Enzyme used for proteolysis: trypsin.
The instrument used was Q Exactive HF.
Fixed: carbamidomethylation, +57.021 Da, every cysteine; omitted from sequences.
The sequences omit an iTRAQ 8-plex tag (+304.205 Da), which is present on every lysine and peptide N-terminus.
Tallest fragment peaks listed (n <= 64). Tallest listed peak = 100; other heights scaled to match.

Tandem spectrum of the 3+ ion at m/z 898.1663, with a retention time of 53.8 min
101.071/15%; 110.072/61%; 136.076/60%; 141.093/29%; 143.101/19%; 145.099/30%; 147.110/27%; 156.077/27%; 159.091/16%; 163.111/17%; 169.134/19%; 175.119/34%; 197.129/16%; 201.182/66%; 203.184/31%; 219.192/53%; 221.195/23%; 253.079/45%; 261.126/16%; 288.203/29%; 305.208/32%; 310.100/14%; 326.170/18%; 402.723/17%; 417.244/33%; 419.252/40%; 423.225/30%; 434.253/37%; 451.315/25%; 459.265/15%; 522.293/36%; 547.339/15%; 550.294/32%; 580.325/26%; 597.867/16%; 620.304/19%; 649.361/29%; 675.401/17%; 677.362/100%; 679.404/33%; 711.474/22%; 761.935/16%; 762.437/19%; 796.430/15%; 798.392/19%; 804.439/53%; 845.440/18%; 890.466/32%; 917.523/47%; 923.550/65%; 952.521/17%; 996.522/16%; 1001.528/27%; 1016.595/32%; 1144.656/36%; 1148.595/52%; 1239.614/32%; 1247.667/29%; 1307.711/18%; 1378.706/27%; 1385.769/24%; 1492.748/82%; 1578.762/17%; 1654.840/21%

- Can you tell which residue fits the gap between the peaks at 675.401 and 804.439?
  With a residue mass of 129.043, glutamate (E) matches the gap of 129.038.

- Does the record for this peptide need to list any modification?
  No.

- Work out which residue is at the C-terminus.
  L/I (leucine or isoleucine).

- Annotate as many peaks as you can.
  * 711.474 = y3 +KFL
* 923.550 = y5 +PD
* 1385.769 = y9
* 434.253 = b1 +E
* 547.339 = b2 +L
* 675.401 = b3 +Q
* 804.439 = b4 +E
* 917.523 = b5 +L
* 1016.595 = b6 +V
* 1144.656 = b7 +Q
* 1307.711 = b8 +Y
* 522.293 = y6-NH3^2
* 326.170 = int. PVE
* 101.071 = imm(Q)
* 110.072 = imm(H)
* 136.076 = imm(Y)

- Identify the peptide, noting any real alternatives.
  ELQELVQYPVEHPDKFL (99%)

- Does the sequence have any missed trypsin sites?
  Yes: after K15 (1 in all).

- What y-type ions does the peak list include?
  y3, y5 and y9.